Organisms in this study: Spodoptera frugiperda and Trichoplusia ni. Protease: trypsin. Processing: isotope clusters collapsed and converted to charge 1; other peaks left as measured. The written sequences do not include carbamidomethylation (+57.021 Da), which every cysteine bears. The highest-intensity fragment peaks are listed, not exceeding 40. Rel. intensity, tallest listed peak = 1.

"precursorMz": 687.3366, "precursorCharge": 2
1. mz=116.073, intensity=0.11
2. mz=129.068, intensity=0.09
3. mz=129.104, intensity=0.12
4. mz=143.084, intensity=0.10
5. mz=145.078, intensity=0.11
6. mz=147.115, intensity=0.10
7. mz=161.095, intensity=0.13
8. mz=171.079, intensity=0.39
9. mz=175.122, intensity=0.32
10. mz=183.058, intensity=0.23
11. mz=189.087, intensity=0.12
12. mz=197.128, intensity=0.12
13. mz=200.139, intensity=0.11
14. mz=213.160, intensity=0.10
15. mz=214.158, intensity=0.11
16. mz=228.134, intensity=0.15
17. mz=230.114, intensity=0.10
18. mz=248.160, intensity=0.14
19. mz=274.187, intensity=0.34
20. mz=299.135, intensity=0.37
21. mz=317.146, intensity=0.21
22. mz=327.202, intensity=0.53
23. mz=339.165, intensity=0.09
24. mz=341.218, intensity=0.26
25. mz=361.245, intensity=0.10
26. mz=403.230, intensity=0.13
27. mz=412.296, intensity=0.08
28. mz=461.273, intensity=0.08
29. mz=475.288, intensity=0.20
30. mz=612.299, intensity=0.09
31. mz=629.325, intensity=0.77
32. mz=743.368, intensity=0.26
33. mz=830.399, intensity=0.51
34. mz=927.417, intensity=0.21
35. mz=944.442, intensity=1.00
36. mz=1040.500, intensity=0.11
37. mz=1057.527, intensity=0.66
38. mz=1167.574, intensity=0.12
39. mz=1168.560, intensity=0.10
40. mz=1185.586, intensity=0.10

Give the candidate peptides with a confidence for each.
STQLNSNPEEVR [99%]

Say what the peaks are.
161.095 a2 | 171.079 b2-H2O | 175.122 y1 | 189.087 b2 | 200.139 int. LN-CO | 228.134 int. LN | 230.114 int. TQ | 274.187 y2 | 299.135 b3-H2O | 317.146 b3 | 403.230 y3 | 612.299 y5-NH3 | 629.325 y5 | 743.368 y6 | 830.399 y7 | 927.417 y8-NH3 | 944.442 y8 | 1040.500 y9-NH3 | 1057.527 y9 | 1167.574 y10-H2O | 1168.560 y10-NH3 | 1185.586 y10

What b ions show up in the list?
b2 and b3.

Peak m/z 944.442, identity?
mz=944.442; ion=y8; description=the last 8 residues (NSNPEEVR), charge 1+

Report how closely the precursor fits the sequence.
Error +0.3 ppm vs. calculated m/z 687.3364.

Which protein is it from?
Stress-induced-phosphoprotein 1 (LOC118265050, A0A9R0CYE0, Spodoptera frugiperda), residues 472 to 483; the same sequence is also encoded elsewhere (other genes: 2).